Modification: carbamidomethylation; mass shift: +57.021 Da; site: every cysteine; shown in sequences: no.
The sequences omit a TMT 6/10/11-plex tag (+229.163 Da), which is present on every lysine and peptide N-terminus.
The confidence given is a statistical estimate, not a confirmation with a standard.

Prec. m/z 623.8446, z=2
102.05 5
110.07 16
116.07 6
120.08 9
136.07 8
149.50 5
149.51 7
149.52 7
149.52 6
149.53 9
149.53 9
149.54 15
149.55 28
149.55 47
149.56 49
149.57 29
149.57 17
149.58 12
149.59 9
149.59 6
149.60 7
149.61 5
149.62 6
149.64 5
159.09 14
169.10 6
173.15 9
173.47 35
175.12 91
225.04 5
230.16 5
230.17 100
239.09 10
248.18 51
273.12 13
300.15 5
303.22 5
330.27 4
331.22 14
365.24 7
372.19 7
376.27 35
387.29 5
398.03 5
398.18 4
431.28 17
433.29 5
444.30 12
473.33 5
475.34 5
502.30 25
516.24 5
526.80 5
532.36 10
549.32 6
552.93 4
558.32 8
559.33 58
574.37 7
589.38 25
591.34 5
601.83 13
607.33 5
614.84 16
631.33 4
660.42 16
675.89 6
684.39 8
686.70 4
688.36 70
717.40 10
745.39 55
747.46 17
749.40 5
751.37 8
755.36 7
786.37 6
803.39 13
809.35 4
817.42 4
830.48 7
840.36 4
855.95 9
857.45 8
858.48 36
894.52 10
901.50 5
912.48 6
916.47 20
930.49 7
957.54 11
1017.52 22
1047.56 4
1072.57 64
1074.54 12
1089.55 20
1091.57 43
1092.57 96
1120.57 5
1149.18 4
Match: TIDGELVDR (confident)
Calculated mass: 1245.6768 Da | Precursor mass error: -1.7 ppm | Share of listed intensity explained: 40% | Bonds covered: 8 of 8 | Species: Chaetomium thermophilum | Observed mass: 1245.675 Da
Peak identities: 175.12 [y1] | 502.30 [y4] | 631.33 [y5] | 688.36 [y6] | 803.39 [y7] | 916.47 [y8] | 331.22 [b1] | 444.30 [b2] | 559.33 [b3] | 745.39 [b5] | 858.48 [b6] | 957.54 [b7] | 1072.57 [b8] | 273.12 [y2-17] | 372.19 [y3-17] | 786.37 [y7-17] | 303.22 [a1] | 717.40 [a5] | 830.48 [a6] | 614.84 [p-18^2] | 300.15 [internal GEL] | 102.05 [imm(E)] | 230.17 [whole tag]

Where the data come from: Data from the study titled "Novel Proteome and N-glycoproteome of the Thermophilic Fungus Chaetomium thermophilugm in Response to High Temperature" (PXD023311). This sample is of Thermochaetoides thermophila origin. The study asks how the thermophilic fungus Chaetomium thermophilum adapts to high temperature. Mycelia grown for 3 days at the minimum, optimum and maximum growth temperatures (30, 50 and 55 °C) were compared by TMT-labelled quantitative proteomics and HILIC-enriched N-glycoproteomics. Conditions of this sample: strain: CGMCC 3.17990; material: mycelium; medium: CCM medium; time: 3 days growth; temperature: 30, 50 and 55 °C mixed in one TMT set; fraction: 2. enzyme=trypsin. The measurements used Q Exactive Plus as the mass spectrometer and HCD for fragmentation.